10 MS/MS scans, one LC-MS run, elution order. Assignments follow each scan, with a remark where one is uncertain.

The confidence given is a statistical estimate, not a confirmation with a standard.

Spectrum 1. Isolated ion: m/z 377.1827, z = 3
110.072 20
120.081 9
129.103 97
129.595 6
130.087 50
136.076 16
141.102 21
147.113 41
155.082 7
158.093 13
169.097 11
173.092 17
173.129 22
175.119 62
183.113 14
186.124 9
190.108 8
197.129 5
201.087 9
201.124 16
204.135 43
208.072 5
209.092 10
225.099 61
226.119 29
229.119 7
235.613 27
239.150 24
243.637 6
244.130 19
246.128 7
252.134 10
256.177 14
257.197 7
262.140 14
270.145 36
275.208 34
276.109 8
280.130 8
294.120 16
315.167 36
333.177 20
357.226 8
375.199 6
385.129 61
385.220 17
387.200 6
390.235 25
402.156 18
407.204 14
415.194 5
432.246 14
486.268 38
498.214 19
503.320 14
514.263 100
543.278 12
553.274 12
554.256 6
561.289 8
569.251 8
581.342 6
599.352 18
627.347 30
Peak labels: 110.072 [immonium H], 129.103 [y1-18], 130.087 [y1-17], 147.113 [y1], 225.099 [b2], 315.167 [y2-18], 333.177 [y2], 385.129 [b3], 432.246 [y3], 498.214 [b4], 543.278 [y4-18], 561.289 [y4], 569.251 [b5]
Likeliest peptide: SHC(+57.02)IAEVE(+57.02)K (prob. 0.75)

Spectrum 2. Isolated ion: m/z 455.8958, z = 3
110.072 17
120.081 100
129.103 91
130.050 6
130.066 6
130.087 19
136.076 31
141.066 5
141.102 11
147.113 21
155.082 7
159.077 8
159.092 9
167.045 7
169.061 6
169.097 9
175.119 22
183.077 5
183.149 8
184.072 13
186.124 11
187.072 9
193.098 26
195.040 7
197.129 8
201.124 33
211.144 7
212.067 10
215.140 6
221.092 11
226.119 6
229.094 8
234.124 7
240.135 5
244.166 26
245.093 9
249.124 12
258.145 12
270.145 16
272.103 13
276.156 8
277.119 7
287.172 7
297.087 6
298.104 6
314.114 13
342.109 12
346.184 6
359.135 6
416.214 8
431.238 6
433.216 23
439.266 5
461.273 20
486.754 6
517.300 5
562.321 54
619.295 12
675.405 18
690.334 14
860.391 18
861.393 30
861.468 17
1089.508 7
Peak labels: 120.081 [immonium F], 129.103 [y1-18], 130.087 [y1-17], 147.113 [y1], 212.067 [b2-17], 229.094 [b2], 258.145 [y2-18], 276.156 [y2], 359.135 [b3-17], 416.214 [int TK(+57.02)E], 431.238 [y7^2], 461.273 [y3], 486.754 [y8-18^2], 562.321 [y4], 675.405 [y5], 861.468 [y7]
Likeliest peptide: NNFEGEITK(+57.02)EK (prob. 0.75)

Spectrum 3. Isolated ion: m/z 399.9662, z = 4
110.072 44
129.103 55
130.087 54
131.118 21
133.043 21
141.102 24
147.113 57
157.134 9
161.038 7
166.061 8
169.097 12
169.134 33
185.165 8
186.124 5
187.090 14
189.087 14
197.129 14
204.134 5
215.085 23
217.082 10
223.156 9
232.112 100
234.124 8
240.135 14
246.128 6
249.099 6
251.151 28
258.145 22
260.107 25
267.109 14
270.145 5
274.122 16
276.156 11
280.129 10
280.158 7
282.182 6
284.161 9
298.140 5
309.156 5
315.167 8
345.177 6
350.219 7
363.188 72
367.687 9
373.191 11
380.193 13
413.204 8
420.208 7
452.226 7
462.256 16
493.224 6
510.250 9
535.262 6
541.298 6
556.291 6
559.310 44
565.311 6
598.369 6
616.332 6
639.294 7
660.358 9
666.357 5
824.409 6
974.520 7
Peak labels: 110.072 [immonium H], 129.103 [y1-18], 130.087 [y1-17], 133.043 [immonium C(cam)], 147.113 [y1], 246.128 [a2], 258.145 [y2-18], 274.122 [b2], 276.156 [y2], 280.158 [y5^2], 284.161 [int PVS], 345.177 [y3-18], 350.219 [int VLH], 363.188 [y3], 367.687 [b6-18^2], 373.191 [b3], 380.193 [int LHE], 413.204 [int PVSE], 452.226 [int HEK(+57.02)], 462.256 [y4], 510.250 [int C(+57.02)VLH], 541.298 [y5-18], 556.291 [y9^2], 559.310 [y5], 565.311 [int LHEK(+57.02)], 660.358 [y6], 974.520 [y8]
Likeliest peptide: LC(+57.02)VLHEK(+57.02)TPVSEK (prob. 0.55); alternatively LC(+57.02)VLHE(+57.02)KTPVSEK (prob. 0.10); alternatively LC(+57.02)VLH(+57.02)EKTPVSEK (prob. 0.10)

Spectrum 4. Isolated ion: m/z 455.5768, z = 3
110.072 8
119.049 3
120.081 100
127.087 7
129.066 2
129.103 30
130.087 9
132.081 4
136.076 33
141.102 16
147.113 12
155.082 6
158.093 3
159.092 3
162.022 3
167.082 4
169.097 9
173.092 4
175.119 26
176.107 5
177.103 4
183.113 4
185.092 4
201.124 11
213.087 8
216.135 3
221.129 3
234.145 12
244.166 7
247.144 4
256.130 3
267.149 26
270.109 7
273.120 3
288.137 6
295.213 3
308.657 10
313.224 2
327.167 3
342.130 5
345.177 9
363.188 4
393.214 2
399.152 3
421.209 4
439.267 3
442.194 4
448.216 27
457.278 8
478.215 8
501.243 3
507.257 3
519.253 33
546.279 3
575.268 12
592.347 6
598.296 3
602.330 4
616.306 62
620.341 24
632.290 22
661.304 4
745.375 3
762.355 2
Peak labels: 129.103 [y1-18], 130.087 [y1-17], 136.076 [immonium Y], 147.113 [y1], 173.092 [y3-18^2], 183.113 [b2-17], 216.135 [y2-18], 234.145 [y2], 270.109 [int GPD], 288.137 [y5^2], 295.213 [b3-18], 313.224 [b3], 342.130 [int PDE], 345.177 [y3-18], 363.188 [y3], 399.152 [int GPDE], 421.209 [int LSGY], 439.267 [b5-18], 457.278 [b5], 478.215 [y4], 575.268 [y5], 592.347 [a6], 602.330 [b6-18], 620.341 [b6], 632.290 [y6], 745.375 [y7]
Likeliest peptide: KALSGYLGPDESK (prob. 0.75)

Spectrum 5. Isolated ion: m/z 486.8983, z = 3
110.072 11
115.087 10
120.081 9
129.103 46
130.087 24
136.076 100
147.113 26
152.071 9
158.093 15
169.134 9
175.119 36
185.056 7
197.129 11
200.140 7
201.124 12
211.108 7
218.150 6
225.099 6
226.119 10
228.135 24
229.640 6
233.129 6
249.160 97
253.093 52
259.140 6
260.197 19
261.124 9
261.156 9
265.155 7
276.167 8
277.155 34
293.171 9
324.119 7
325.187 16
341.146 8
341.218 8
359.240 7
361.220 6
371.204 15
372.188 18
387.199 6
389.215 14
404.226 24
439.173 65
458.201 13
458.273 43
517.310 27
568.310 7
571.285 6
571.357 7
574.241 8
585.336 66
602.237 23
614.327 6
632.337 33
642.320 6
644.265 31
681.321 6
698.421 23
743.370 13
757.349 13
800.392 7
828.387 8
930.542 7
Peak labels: 110.072 [immonium H], 136.076 [immonium Y], 158.093 [y1-17], 175.119 [y1], 225.099 [a2], 253.093 [b2], 259.140 [y2-17], 276.167 [y2], 341.146 [b5-18^2], 372.188 [y6-17^2], 387.199 [y3-17], 404.226 [y3], 439.173 [b3], 517.310 [y4], 574.241 [a4], 602.237 [b4], 614.327 [y5-18], 632.337 [y5], 743.370 [y6-17]
Likeliest peptide: DHWYPQDLQTR (prob. 0.99)
Bond coverage: 8 of 10

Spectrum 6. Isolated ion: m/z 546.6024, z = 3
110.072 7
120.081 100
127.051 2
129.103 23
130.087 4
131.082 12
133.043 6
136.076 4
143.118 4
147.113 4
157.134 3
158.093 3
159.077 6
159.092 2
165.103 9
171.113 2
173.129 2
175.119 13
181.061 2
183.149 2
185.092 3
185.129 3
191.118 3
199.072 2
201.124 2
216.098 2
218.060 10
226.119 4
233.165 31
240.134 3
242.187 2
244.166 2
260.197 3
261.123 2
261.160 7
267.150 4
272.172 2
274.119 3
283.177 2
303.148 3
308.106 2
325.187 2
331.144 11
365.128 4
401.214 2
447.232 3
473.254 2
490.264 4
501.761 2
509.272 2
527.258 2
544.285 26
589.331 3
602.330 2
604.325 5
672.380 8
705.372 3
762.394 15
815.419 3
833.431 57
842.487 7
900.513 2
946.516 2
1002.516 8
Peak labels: 120.081 [immonium F], 131.082 [a2], 133.043 [immonium C(cam)], 158.093 [y1-17], 159.077 [b2], 175.119 [y1], 331.144 [int C(+57.02)GI], 365.128 [int FC(+57.02)G], 447.232 [y4], 501.761 [y9^2], 527.258 [y5-17], 544.285 [y5], 672.380 [y6], 842.487 [y8], 1002.516 [y9]
Likeliest peptide: SAFC(+57.02)GIC(+57.02)GLKPTGNR (prob. 0.99)
Bond coverage: 7 of 14

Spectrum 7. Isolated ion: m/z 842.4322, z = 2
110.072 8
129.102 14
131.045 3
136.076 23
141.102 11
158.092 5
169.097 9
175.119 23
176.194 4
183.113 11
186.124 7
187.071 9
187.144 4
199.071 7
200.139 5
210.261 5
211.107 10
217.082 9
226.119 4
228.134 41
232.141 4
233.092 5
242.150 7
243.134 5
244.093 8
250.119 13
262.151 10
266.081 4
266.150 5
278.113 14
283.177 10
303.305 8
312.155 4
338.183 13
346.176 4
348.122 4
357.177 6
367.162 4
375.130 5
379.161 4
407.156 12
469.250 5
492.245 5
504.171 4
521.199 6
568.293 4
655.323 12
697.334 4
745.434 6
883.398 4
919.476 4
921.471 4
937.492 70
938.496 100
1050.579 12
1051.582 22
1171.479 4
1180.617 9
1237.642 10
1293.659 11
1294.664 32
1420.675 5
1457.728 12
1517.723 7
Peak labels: 136.076 [immonium Y], 158.092 [y1-17], 175.119 [y1], 200.139 [a2], 211.107 [b2-17], 228.134 [b2], 244.093 [int GGE], 278.113 [int YGG], 357.177 [int GGEI], 407.156 [int YGGE], 469.250 [y7^2], 568.293 [y4], 655.323 [y5], 697.334 [b12-17^2], 919.476 [y7-18], 937.492 [y7], 1050.579 [y8], 1293.659 [y11]
Likeliest peptide: INYGGEIPK(+57.02)SMYVR (prob. 0.75)

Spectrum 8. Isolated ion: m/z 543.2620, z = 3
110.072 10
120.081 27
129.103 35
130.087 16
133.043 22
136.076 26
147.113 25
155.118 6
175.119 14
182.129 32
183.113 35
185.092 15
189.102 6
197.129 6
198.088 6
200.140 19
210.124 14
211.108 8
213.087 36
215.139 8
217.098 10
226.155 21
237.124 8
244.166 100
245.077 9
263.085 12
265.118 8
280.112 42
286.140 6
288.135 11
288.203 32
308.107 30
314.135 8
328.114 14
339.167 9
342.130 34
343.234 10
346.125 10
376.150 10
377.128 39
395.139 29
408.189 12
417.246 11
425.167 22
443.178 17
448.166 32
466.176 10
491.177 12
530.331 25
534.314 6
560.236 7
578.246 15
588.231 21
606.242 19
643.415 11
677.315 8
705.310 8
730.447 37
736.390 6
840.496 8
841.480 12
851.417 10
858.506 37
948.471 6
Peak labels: 120.081 [immonium F], 129.103 [y1-18], 130.087 [y1-17], 133.043 [a1], 136.076 [immonium Y], 147.113 [y1], 226.155 [y2-18], 244.166 [y2], 280.112 [a2], 308.107 [b2], 314.135 [int TPD], 328.114 [int DET-18], 342.130 [int PDE], 343.234 [y3], 346.125 [int DET], 377.128 [b3-18], 395.139 [b3], 443.178 [int TPDE], 448.166 [b4-18], 466.176 [b4], 606.242 [int PDETY], 705.310 [int PDETYV], 736.390 [y6], 851.417 [y7], 948.471 [y8]
Likeliest peptide: C(+57.02)FSALTPDETYVPK (prob. 0.99)
Bond coverage: 9 of 13

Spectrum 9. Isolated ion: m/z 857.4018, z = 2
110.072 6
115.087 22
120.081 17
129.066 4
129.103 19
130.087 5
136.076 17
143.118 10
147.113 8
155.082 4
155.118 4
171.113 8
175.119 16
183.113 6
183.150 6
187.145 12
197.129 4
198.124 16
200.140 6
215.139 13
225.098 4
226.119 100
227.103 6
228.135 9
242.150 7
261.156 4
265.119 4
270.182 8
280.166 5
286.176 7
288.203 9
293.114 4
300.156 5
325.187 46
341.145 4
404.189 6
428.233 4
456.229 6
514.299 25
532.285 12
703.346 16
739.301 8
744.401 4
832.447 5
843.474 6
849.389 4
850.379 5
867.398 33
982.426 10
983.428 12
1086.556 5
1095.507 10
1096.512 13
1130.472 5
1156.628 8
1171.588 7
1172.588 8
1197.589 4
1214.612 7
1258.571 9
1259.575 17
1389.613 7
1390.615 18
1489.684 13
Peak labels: 129.103 [y1-18], 130.087 [y1-17], 136.076 [immonium Y], 147.113 [y1], 198.124 [a2], 200.140 [int QV-28], 226.119 [b2], 228.135 [int QV], 261.156 [y2], 325.187 [b3], 428.233 [a4], 456.229 [b4], 532.285 [y4], 849.389 [y7-18], 850.379 [y7-17], 867.398 [y7], 982.426 [y8], 983.428 [y8+i], 1095.507 [y9], 1096.512 [y9+i], 1258.571 [y10], 1389.613 [y11]
Likeliest peptide: PQVMYLDGYDRDNK (prob. 0.99)
Bond coverage: 9 of 13

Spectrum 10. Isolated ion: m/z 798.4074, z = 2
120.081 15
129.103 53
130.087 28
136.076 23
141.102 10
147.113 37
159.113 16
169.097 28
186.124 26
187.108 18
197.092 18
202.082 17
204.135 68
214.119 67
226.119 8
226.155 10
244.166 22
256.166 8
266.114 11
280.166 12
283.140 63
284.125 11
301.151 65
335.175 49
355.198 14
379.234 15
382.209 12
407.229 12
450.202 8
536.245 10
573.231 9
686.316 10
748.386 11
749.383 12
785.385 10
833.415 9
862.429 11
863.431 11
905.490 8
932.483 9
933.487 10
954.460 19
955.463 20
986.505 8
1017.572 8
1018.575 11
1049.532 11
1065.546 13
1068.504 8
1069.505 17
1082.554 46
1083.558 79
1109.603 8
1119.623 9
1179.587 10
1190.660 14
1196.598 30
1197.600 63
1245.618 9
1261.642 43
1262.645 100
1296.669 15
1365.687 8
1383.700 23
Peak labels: 129.103 [y1-18], 130.087 [y1-17], 147.113 [y1], 186.124 [a2], 187.108 [y2-17], 197.092 [b2-17], 202.082 [int NS], 204.135 [y2], 214.119 [b2], 283.140 [b3-18], 284.125 [b3-17], 301.151 [b3], 335.175 [y3], 382.209 [b4-18], 573.231 [y5], 686.316 [y6], 785.385 [y7], 1082.554 [y10], 1196.598 [y11], 1261.642 [b12]
Likeliest peptide: VNSVNPTVVLTDMGK plus a sodium ion in place of a proton (+21.982 Da), site not determined (prob. 0.90)

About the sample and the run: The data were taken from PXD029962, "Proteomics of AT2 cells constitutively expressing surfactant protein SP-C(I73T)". In terms of species, the sample is from Mus musculus. The sample: strain: C57BL/6J; material: isolated lung alveolar type 2 cells; genotype: Sftpc I73T knock-in (I73T/CreERT). The protease here was trypsin. The fragmentation method was HCD, and the measurements were made on Q Exactive HF.